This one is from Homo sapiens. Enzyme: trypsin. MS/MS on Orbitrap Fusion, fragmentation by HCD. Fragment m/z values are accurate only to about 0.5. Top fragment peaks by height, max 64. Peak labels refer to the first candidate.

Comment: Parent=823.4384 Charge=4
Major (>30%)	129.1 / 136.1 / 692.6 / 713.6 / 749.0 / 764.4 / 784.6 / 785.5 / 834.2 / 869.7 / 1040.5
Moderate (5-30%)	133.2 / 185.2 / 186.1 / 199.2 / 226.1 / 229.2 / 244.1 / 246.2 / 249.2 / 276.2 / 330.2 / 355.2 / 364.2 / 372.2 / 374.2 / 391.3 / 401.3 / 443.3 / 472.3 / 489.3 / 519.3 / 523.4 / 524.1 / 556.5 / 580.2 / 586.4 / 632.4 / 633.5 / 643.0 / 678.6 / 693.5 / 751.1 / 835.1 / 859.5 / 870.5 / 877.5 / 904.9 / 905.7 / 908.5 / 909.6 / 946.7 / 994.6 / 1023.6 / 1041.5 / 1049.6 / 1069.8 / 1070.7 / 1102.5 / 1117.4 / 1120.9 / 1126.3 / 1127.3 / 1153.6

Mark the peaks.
{"133.2": "y1+ +N", "246.2": "y2+ +I", "374.2": "y3+ +K", "489.3": "y4+ +D", "764.4": "y6+ +FQ", "877.5": "y7+ +I", "1040.5": "y8+ +Y", "1153.6": "y9+ +L", "364.2": "b3+ +ILH", "859.5": "b7+", "643.0": "b11++", "692.6": "b12++ +V", "749.0": "b13++ +I", "784.6": "b14++ +A", "834.2": "b15++ +V", "869.7": "b16++ +A", "904.9": "b17++ +A", "1069.8": "b20++ +TNN", "713.6": "b20+++", "1126.3": "b21++ +L", "472.3": "y4-NH3+", "946.7": "b18-H2O++", "1117.4": "b21-H2O++", "199.2": "a2+", "136.1": "Imm-Y", "1041.5": "y8+ iso1"}

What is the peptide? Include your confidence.
ILHTAWHPVDNVIAVAATNNLYIFQDKIN - 0.99

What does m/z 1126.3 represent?
The peak at m/z 1126.3 is the ion b21++, which here means the first 21 residues (ILHTAWHPVDNVIAVAATNNL), charge 2+.

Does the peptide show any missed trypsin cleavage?
Cleavage was missed after K27, for a total of 1.

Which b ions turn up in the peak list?
b3, b7, b11, b12, b13, b14, b15, b16, b17, b20 and b21.